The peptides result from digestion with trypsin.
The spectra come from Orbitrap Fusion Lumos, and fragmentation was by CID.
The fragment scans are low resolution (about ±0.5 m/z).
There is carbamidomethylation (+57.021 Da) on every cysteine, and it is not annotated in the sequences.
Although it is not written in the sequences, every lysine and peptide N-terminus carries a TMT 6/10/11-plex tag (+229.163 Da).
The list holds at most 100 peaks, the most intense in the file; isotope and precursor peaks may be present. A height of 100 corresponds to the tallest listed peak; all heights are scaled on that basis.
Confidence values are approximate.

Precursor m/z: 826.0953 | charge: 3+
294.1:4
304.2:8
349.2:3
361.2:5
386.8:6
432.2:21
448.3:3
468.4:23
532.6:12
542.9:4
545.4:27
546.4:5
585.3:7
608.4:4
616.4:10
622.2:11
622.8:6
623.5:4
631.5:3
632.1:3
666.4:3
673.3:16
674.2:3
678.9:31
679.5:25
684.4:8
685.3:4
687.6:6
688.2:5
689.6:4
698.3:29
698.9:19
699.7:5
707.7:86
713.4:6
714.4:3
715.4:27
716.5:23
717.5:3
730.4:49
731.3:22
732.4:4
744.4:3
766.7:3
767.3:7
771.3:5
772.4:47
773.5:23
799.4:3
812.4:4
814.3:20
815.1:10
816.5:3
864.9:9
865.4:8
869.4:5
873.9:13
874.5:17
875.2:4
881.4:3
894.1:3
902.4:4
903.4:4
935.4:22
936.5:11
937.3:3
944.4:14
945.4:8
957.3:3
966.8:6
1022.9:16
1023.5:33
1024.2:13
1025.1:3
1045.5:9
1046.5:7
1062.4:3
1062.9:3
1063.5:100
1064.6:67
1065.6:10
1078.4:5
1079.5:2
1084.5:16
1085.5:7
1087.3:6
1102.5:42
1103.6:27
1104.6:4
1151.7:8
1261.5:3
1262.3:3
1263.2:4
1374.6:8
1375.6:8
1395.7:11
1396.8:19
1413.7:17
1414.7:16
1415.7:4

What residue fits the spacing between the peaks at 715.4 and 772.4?
Observed difference: 57.0. Matching residue: glycine (G). Residue mass: 57.0.

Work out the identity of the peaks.
mz,ion
304.2,y2
361.2,b1
432.2,y3
468.4,b7++
545.4,y4 or b3
608.4,y11++
616.4,b4
622.2,b10-H2O++
631.5,b10++
673.3,y5
674.2,y5 13C
678.9,b11-H2O++
698.3,y13-H2O++ or b5-NH3
707.7,y13++
715.4,b5
730.4,y6
731.3,y6 13C
771.3,y14++
772.4,b6
773.5,b6 13C
812.4,y7-NH3
864.9,b15-H2O++
873.9,b15++
881.4,y16++
902.4,b16++
935.4,b7
936.5,b7 13C
944.4,y8
945.4,y8 13C
1022.9,b18++
1045.5,y9
1063.5,b8
1064.6,b8 13C
1084.5,y10-H2O
1102.5,y10
1103.6,y10 13C
1151.7,b20++
1261.5,b10
1374.6,b11
1395.7,y13-H2O
1413.7,y13
1414.7,y13 13C

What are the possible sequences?
MPSAVGYQPTLGTDVGQLQER 99%